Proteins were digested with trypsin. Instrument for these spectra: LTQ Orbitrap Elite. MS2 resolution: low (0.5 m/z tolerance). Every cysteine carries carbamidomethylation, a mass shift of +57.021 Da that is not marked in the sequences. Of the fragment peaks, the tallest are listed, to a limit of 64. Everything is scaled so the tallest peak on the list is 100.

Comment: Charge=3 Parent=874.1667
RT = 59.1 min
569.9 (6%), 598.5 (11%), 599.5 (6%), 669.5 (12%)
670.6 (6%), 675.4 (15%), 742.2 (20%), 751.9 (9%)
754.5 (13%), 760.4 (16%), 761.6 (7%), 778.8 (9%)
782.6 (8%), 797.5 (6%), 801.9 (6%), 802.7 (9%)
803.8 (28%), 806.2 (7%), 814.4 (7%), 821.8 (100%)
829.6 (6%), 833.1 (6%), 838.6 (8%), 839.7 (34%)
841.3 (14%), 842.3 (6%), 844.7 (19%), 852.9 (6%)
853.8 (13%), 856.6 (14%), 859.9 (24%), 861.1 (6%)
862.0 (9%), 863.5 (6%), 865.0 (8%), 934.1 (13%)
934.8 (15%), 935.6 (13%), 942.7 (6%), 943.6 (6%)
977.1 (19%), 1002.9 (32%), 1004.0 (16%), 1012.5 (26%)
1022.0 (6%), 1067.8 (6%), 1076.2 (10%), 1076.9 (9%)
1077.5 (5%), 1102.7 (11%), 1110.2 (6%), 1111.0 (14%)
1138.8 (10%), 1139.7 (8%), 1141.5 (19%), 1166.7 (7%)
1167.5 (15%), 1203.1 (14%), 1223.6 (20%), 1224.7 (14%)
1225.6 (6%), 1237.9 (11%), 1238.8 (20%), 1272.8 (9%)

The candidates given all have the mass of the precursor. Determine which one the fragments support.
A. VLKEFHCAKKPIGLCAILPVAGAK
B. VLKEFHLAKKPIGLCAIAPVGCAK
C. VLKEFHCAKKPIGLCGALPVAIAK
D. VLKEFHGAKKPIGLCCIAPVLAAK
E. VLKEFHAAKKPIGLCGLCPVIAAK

D, sequence VLKEFHGAKKPIGLCCIAPVLAAK.

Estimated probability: 99%
Identified fragments:
  569.9 b10 2+
  598.5 y6
  669.5 y7
  670.6 y7 isotope
  675.4 b12 2+ or b18 3+
  742.2 y14 2+
  754.5 b6
  782.6 y8
  803.8 y22 3+
  806.2 y15 2+
  839.7 b15 2+
  841.3 y23 3+
  934.1 y18 2+
  942.7 y9
  1002.9 y19 2+
  1012.5 b18 2+
  1076.2 y20 2+
  1102.7 y10
  1110.2 b20 2+
  1138.8 b10
  1139.7 b10 isotope
  1166.7 b21 2+
  1237.9 b23 2+
  1272.8 y12